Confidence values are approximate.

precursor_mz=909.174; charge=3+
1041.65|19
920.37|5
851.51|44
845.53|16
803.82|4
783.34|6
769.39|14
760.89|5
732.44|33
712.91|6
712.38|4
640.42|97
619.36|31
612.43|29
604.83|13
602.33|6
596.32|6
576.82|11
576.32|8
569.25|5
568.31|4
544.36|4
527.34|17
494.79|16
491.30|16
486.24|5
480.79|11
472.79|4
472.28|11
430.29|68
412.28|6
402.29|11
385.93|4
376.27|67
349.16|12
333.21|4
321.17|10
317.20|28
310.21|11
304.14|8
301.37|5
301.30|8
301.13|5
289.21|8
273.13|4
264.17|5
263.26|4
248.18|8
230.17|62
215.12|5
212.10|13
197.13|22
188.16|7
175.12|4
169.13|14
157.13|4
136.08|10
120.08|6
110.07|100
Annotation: y(1) +K(tmt) (376.27), y(2) +D (491.30), y(3) +Q (619.36), y(4) +I (732.44), y(5) +I (845.53), y(7) +PV (1041.65), b(1) +(tmt)-S (317.20), b(2) +L (430.29), b(3) +P (527.34), b(4) +I (640.42), b(6) +PN (851.51), b(7)^2+ +H (494.79), b(8)^2+ +Y (576.32), b(9)^2+ +G (604.83), b(12)^2+ +VDD (769.39), y(3)-NH3 (602.33), b(2)-H2O (412.28), b(9)-NH3^2+ (596.32), b(12)-NH3^2+ (760.89), a(1) (289.21), a(2) (402.29), a(4) (612.43), int PV-CO (169.13), int PV (197.13), int PN (212.10), int HY-CO (273.13), int HY (301.13), int PVI (310.21), int PNH (349.16), int PNHYG (569.25), imm(H) (110.07), imm(F) (120.08), imm(Y) (136.08), cleaved tag (230.17), b(8)^2+ M+1 (576.82)
Likeliest peptide: (tmt)-SLPIPNHYGVDDFPVIIQDK(tmt)
How sure: 99%
PTMs: a TMT 6/10/11-plex tag on the N-terminus and a TMT 6/10/11-plex tag on K20
Bond coverage: 15 of 19
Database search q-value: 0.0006
Order not shown by the fragments: P5-N6, V10-D12, P14-V15

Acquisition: Protein digestion was performed with trypsin.